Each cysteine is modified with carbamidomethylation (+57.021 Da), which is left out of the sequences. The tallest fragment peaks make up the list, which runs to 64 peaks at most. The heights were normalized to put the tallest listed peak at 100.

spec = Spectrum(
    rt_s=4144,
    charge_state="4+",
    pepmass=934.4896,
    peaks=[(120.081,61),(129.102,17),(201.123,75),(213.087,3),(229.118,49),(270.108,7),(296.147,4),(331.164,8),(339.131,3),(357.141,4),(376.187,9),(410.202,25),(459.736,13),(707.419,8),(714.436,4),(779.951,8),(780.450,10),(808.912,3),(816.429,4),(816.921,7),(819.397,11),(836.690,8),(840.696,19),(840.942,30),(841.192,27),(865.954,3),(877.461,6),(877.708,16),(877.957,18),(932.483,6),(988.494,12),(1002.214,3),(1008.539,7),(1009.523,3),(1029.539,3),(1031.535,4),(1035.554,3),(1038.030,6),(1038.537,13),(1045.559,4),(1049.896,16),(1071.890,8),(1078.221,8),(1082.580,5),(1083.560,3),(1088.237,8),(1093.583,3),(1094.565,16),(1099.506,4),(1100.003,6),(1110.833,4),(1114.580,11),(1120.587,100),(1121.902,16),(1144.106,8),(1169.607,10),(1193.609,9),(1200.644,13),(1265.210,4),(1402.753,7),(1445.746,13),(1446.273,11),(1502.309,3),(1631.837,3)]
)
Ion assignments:
120.081  Imm-F
129.102  y1-H2O
201.123  a2
213.087  internal PD
229.118  b2
270.108  internal PDG
357.141  internal PDGS
376.187  b3
707.419  y5
816.429  y12++
840.696  y29++++
840.942  y29++++ isotope
841.192  y29++++ 2nd isotope
865.954  y13++
877.461  y30++++
877.708  y30++++ isotope
877.957  y30++++ 2nd isotope
988.494  y15++
1008.539  y7
1038.030  y16++
1038.537  y16++ isotope
1049.896  y27+++
1088.237  y28+++
1094.565  y17++
1120.587  y29+++
1144.106  y18++
1169.607  y30+++
1193.609  y9
1200.644  y19++
1502.309  y25++
1631.837  y12
First choice: DLFPDGSISSSTKLVLVNMVYFKGQWDREFKK (confident)
Modifications: none
Formula: C172H264N42O49S
Calculated mass: 3733.9178 Da
Measured neutral mass: 3733.929 Da
Order taken from the database: D1-L2, G6-S7, I8-K13, N18-M19, Y21-K23, G24-Q25, W26-D27, R28-K32

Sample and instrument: Derived from Homo sapiens. Peptides were generated by digestion with trypsin. Peptide fragmentation: HCD.